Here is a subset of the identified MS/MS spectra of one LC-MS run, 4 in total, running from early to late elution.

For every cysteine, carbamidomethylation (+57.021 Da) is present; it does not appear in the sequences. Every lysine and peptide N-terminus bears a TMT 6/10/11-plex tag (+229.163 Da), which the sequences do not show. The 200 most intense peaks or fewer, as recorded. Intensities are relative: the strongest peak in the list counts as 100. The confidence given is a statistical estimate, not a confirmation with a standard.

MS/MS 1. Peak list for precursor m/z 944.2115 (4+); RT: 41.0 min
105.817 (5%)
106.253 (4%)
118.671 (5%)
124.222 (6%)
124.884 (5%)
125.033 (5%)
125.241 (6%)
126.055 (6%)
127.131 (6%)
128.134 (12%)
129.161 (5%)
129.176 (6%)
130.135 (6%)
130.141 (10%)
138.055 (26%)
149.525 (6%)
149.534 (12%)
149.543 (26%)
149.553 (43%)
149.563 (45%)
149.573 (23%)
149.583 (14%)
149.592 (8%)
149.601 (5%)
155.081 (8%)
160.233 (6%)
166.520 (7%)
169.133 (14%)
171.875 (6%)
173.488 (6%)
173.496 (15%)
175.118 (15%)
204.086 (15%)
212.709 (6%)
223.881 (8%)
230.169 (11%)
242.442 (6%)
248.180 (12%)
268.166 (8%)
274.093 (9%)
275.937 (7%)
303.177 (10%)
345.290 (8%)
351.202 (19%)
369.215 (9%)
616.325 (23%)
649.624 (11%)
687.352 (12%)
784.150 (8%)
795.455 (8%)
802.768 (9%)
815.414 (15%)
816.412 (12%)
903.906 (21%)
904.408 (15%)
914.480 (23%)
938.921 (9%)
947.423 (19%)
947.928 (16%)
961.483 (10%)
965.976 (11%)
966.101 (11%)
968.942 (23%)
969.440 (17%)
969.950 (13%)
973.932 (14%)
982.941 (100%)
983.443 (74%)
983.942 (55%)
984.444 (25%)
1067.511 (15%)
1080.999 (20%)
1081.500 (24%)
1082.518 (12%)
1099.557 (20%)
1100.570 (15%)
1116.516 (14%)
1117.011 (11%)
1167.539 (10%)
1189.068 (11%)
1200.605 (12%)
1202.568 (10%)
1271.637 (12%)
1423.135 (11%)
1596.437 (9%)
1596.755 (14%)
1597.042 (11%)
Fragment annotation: y1 = 175.118, y2 = 303.177, y5 = 687.352, y6 = 815.414, y7 = 914.480, y9 = 1099.557, y10 = 1200.605, y11 = 1271.637, y33+++ = 1082.518, b6 = 616.325, b19++ = 903.906, b20++ = 947.423, b21++ = 982.941, b23++ = 1080.999, b24++ = 1116.516, b26++ = 1202.568, b21-H2O++ = 973.932, internal APV = 268.166, internal PVAT = 369.215, whole tag = 230.169, reporter = 127.131, reporter = 128.134, reporter = 130.135, reporter = 130.141, y6 M+1 = 816.412, b19++ M+1 = 904.408, b20++ M+1 = 947.928, b21++ M+1 = 983.443, b21++ M+2 = 983.942, b21++ M+3 = 984.444, b23++ M+1 = 1081.500, b24++ M+1 = 1117.011
First choice: GGAGGSPGSSSGSGSSREDSAPVATAVATGQVQQQQQR - 90%
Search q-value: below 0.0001

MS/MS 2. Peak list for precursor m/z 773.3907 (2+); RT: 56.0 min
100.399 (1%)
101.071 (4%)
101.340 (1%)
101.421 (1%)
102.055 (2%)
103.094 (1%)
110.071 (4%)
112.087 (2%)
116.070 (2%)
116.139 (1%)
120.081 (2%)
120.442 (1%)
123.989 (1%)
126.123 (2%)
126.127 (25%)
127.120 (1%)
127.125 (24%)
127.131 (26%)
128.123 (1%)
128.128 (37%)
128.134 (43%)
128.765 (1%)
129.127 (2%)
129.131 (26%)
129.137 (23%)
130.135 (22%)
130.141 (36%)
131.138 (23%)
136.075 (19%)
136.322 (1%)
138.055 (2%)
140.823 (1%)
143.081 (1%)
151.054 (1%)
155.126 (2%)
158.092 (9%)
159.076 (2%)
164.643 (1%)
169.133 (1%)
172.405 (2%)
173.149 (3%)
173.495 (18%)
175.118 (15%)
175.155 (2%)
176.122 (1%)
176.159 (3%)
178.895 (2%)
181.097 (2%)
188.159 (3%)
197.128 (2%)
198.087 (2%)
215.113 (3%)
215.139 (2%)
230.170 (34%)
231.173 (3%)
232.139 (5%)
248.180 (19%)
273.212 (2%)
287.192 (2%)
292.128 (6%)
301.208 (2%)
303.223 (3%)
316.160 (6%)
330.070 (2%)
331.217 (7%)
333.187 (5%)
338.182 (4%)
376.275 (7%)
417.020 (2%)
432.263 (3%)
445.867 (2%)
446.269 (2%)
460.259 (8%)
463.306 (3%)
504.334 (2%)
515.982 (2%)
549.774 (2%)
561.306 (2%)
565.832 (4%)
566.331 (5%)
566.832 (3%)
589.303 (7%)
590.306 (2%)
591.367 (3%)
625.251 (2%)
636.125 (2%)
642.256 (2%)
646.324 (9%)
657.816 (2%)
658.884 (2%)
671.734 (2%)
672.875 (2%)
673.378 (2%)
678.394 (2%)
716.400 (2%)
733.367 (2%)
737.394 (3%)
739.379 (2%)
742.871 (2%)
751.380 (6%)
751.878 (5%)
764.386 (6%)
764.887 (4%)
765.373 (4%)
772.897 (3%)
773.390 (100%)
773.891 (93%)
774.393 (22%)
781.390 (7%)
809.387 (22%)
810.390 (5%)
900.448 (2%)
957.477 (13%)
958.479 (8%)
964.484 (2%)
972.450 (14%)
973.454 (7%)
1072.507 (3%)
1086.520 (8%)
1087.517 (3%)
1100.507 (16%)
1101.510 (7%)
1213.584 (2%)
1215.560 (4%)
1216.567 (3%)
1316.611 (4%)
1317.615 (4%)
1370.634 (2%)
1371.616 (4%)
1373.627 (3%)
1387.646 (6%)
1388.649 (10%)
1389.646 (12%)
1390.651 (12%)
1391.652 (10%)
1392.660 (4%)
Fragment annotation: y1 = 175.118, y2 = 232.139, y3 = 333.187, y4 = 446.269, y6 = 737.394, y7 = 900.448, y8 = 957.477, y9 = 1086.520, y10 = 1215.560, b1 = 331.217, b2 = 460.259, b3 = 589.303, b4 = 646.324, b5 = 809.387, b6 = 972.450, b7 = 1100.507, b8 = 1213.584, y1-NH3 = 158.092, y2-NH3 = 215.113, y3-NH3 = 316.160, a1 = 303.223, a2 = 432.263, a3 = 561.306, a5 = 781.390, a7 = 1072.507, prec-H2O++ = 764.386, prec++ = 773.390, internal TG = 159.076, internal IT-H2O = 197.128, internal IT = 215.139, internal YQ = 292.128, imm. Q = 101.071, imm. E = 102.055, imm. R-NH3 = 112.087, imm. Y = 136.075, whole tag = 230.170, reporter = 126.123, reporter = 126.127, reporter = 127.120, reporter = 127.125, reporter = 127.131, reporter = 128.123, reporter = 128.128, reporter = 128.134, reporter = 129.127, reporter = 129.131, reporter = 129.137, reporter = 130.135, reporter = 130.141, reporter = 131.138, y1 M+1 = 176.122, whole tag M+1 = 231.173, b3 M+1 = 590.306, prec-H2O++ M+1 = 764.887, prec++ M+1 = 773.891, prec++ M+2 = 774.393, b5 M+1 = 810.390, y8 M+1 = 958.479, b6 M+1 = 973.454, y9 M+1 = 1087.517, b7 M+1 = 1101.510, y10 M+1 = 1216.567
First choice: TEEGYYQITGR - 99%
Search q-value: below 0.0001

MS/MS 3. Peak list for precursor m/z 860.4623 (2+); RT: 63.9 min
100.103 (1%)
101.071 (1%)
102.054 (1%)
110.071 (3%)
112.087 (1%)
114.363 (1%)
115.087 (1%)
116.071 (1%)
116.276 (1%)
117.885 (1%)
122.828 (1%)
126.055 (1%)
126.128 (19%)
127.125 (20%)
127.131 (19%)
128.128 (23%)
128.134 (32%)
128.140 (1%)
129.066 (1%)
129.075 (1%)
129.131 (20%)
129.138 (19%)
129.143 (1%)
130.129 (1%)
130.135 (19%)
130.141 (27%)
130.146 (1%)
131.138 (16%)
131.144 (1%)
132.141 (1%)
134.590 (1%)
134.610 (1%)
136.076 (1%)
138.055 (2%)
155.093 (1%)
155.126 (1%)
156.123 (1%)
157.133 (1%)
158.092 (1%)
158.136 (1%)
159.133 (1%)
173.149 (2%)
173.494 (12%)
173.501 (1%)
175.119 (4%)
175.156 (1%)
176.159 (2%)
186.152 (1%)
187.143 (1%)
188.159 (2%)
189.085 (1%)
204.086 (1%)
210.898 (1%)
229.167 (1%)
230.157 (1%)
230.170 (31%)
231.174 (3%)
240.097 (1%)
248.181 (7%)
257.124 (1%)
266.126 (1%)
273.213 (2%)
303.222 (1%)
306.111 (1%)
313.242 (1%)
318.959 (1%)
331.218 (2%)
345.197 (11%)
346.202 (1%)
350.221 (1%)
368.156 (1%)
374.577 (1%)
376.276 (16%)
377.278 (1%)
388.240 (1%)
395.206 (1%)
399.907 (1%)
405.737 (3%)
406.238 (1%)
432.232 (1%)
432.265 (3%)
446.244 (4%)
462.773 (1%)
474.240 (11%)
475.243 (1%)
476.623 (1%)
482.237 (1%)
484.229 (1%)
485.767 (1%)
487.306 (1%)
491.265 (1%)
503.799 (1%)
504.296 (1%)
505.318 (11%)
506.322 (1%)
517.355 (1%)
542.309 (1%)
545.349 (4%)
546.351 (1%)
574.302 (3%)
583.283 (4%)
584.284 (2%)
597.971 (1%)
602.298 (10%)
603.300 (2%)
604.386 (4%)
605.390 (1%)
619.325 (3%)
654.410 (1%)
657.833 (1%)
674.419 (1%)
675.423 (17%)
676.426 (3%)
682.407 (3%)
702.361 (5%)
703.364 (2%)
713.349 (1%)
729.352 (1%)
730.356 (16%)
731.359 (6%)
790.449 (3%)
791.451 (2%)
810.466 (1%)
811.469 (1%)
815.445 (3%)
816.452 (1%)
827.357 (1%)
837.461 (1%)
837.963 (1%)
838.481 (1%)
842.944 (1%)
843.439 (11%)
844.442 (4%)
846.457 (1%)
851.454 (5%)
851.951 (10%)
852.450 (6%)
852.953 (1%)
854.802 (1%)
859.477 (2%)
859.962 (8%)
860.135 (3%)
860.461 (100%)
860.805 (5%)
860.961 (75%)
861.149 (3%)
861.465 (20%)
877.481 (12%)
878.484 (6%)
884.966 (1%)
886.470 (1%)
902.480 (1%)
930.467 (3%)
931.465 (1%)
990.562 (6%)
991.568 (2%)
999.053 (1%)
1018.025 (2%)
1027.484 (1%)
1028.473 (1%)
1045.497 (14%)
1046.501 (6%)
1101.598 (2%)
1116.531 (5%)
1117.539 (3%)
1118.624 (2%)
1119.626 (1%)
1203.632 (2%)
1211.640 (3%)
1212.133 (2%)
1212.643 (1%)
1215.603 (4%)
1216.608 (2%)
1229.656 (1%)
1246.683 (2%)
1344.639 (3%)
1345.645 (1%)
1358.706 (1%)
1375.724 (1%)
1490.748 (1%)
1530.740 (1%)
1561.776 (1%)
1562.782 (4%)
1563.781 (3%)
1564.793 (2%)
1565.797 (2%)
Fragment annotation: y1 = 376.276, y2 = 505.318, y3 = 604.386, y4 = 675.423, y5 = 790.449, y6 = 877.481, y7 = 990.562, y8 = 1118.624, y9 = 1246.683, y10 = 1375.724, b1 = 345.197, b2 = 474.240, b3 = 602.298, b4 = 730.356, b5 = 843.439, b6 = 930.467, b7 = 1045.497, b8 = 1116.531, b9 = 1215.603, b10 = 1344.639, y2-H2O = 487.306, y8-NH3 = 1101.598, y9-NH3 = 1229.656, y10-NH3 = 1358.706, b7-H2O = 1027.484, b7-NH3 = 1028.473, a2 = 446.244, a3 = 574.302, a4 = 702.361, a5 = 815.445, a6 = 902.480, prec-H2O++ = 851.454, prec-NH3++ = 851.951, prec++ = 860.461, internal QQ = 257.124, imm. Q = 101.071, imm. E = 102.054, whole tag = 230.170, reporter = 126.128, reporter = 127.125, reporter = 127.131, reporter = 128.128, reporter = 128.134, reporter = 128.140, reporter = 129.131, reporter = 129.138, reporter = 129.143, reporter = 130.129, reporter = 130.135, reporter = 130.141, reporter = 130.146, reporter = 131.138, reporter = 131.144, reporter M+1 = 132.141, whole tag M+1 = 231.174, b1 M+1 = 346.202, y1 M+1 = 377.278, b2 M+1 = 475.243, y2 M+1 = 506.322, b3 M+1 = 603.300, y3 M+1 = 605.390, y4 M+1 = 676.426, a4 M+1 = 703.364, b4 M+1 = 731.359, y5 M+1 = 791.451, a5 M+1 = 816.452, b5 M+1 = 844.442, prec-NH3++ M+1 = 852.450, prec-NH3++ M+2 = 852.953, prec++ M+1 = 860.961, prec++ M+2 = 861.465, y6 M+1 = 878.484, b6 M+1 = 931.465, y7 M+1 = 991.568, b7 M+1 = 1046.501, b8 M+1 = 1117.539, y8 M+1 = 1119.626, b9 M+1 = 1216.608, b10 M+1 = 1345.645
First choice: DEQQISDAVEK - 99%
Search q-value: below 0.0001

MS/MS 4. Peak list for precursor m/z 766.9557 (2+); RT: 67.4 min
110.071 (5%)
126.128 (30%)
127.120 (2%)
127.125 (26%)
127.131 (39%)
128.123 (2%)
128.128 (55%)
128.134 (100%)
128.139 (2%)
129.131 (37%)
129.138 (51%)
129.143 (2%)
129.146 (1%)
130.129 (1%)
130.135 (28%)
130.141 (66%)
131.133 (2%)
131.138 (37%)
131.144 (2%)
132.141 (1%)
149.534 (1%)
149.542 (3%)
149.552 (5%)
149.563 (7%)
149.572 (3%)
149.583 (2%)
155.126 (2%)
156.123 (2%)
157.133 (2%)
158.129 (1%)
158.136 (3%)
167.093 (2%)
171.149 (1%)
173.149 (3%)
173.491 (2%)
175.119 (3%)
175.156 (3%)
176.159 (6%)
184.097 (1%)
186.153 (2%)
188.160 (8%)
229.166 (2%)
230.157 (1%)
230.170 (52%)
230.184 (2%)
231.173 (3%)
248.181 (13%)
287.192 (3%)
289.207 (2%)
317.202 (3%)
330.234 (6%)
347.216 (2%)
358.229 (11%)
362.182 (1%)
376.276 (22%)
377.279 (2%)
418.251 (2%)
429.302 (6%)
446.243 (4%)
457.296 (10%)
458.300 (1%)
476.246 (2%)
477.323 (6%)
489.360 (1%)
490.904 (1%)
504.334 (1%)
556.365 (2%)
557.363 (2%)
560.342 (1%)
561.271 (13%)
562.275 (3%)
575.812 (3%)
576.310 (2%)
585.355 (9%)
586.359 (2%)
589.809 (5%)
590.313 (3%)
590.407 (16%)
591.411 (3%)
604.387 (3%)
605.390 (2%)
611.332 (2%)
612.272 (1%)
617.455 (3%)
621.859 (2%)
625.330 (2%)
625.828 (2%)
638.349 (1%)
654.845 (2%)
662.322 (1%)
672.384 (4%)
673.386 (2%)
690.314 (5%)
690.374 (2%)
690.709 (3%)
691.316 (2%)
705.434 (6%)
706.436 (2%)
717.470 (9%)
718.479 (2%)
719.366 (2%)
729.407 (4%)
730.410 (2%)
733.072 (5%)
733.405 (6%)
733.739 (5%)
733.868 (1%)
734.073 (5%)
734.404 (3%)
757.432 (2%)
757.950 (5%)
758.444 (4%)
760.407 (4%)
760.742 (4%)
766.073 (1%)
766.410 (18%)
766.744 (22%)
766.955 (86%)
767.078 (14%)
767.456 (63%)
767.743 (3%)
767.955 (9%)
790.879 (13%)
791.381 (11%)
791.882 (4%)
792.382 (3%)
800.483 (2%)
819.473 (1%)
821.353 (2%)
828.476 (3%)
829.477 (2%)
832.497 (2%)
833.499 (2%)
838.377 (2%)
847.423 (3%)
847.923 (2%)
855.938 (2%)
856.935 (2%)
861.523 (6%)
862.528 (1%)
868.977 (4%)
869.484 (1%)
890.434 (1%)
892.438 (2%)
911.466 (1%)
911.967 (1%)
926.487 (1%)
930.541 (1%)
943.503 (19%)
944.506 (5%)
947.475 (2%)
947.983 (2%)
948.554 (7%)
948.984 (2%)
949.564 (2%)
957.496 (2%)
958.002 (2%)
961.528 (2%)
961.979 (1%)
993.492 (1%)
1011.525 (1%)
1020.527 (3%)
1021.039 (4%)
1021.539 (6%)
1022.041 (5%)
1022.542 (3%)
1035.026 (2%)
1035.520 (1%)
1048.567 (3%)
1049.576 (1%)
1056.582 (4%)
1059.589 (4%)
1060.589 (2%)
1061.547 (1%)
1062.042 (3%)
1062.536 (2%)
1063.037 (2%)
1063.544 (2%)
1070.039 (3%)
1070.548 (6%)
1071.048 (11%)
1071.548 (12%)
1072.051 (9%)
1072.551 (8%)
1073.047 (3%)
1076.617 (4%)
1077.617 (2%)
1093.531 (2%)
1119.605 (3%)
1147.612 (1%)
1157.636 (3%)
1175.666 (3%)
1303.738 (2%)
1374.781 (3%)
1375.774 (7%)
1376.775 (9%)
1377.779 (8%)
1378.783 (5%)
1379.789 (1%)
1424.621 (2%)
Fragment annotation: y1 = 376.276, y2 = 477.323, y3 = 590.407, y4 = 705.434, y6 = 861.523, y7 = 948.554, y8 = 1076.617, b1 = 287.192, b2 = 358.229, b3 = 457.296, b4 = 585.355, b5 = 672.384, b6 = 729.407, b7 = 828.476, b8 = 943.503, b9 = 1056.582, b10 = 1157.636, y7-H2O = 930.541, y8-NH3 = 1059.589, a2 = 330.234, a3 = 429.302, a4 = 557.363, a7 = 800.483, prec-H2O++ = 757.950, prec++ = 766.955, whole tag = 230.170, reporter = 126.128, reporter = 127.120, reporter = 127.125, reporter = 127.131, reporter = 128.123, reporter = 128.128, reporter = 128.134, reporter = 128.139, reporter = 129.131, reporter = 129.138, reporter = 129.143, reporter = 129.146, reporter = 130.129, reporter = 130.135, reporter = 130.141, reporter = 131.133, reporter = 131.138, reporter = 131.144, reporter M+1 = 132.141, whole tag M+1 = 231.173, y1 M+1 = 377.279, b3 M+1 = 458.300, b4 M+1 = 586.359, y3 M+1 = 591.411, b5 M+1 = 673.386, y4 M+1 = 706.436, b6 M+1 = 730.410, prec++ M+1 = 767.456, prec++ M+2 = 767.955, b7 M+1 = 829.477, y6 M+1 = 862.528, b8 M+1 = 944.506, y7 M+1 = 949.564, y8-NH3 M+1 = 1060.589, y8 M+1 = 1077.617
First choice: GAVQSGVDLTK - 99%
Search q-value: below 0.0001

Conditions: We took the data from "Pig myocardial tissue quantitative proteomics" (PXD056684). Derived from Sus scrofa domesticus. Conditions of this sample: strain: Large White; material: myocardial tissue. The protein sample was treated with trypsin for digestion. Spectra were recorded on Orbitrap Fusion using HCD fragmentation.